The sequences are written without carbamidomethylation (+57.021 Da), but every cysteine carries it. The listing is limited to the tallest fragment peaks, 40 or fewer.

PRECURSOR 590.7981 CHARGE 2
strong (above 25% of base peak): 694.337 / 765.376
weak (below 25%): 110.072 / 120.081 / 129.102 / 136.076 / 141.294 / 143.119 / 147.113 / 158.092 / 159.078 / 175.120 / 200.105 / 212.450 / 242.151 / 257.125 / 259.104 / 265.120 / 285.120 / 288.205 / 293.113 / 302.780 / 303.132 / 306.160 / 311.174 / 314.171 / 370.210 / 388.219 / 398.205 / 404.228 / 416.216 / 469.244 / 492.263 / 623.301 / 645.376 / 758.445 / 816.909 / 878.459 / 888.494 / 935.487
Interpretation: SGTGIAAMSVMR
Est. probability: 0.99
Alternative assignments: nothing close
Modified residues: none
Share of listed intensity explained: 62%
Bond coverage: 8 of 11
Neutral mass: 1179.582 Da
Interpreted peaks: 158.09 -> y1-NH3 | 159.08 -> internal GT | 175.12 -> y1 | 242.15 -> internal GIA | 285.12 -> b4-H2O | 303.13 -> b4 | 306.16 -> y2 | 388.22 -> a5 | 398.21 -> b5-H2O | 416.22 -> b5 | 469.24 -> b6-H2O | 492.26 -> y4 | 623.30 -> y5 | 694.34 -> y6 | 765.38 -> y7 | 878.46 -> y8 | 935.49 -> y9

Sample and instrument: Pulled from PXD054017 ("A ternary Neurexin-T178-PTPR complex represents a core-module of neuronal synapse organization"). The study's record names Mus musculus and Rattus norvegicus. Enzyme: trypsin. Fragmentation was done with HCD.